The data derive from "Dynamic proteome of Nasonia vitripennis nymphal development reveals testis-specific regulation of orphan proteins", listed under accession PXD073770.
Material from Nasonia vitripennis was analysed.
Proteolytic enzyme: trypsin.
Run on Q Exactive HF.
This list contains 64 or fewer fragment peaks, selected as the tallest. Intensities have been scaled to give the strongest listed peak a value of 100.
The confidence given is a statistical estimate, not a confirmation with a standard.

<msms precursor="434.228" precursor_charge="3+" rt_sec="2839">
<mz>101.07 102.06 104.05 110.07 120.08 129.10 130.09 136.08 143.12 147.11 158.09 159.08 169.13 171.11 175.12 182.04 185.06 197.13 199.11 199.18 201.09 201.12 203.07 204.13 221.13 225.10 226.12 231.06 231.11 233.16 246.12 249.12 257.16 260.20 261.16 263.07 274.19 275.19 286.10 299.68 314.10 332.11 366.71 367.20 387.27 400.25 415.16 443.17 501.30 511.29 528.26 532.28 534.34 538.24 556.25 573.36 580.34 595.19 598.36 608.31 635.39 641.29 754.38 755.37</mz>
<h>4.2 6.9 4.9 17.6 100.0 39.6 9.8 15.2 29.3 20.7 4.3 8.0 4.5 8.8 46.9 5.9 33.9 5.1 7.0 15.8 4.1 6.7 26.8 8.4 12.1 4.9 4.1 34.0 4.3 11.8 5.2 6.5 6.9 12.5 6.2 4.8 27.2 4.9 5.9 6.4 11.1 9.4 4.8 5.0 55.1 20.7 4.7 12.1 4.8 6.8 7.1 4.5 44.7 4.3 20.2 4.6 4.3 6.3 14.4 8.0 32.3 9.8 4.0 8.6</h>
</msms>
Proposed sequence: HSSMLFPTPVGK (prob. 99%)
Molecular formula: C59H93N15O16S
Theoretical neutral mass: 1299.6645 Da
Bond coverage: 8 of 11
Source protein: Lysosome-associated membrane glycoprotein 2-like luminal domain-containing protein (A0A7M7Q926)
Organism: Nasonia vitripennis
Annotation:
imm(F)	120.08
y1-H2O	129.10
y4	400.25
y1	147.11
b5	556.25
imm(H)	110.07
y6	598.36
b4	443.17
y1-NH3	130.09
y2	204.13
a5	528.26
y6(2+)	299.68
b2	225.10
imm(M)	104.05
y5	501.30
b5-H2O	538.24
y6-H2O	580.34
Apparently also in the isolation window: DDTFIVR [z=2] - y1 175.12, b2 231.06, y2 274.19, b3 332.11, y3 387.27, y4 534.34, y5 635.39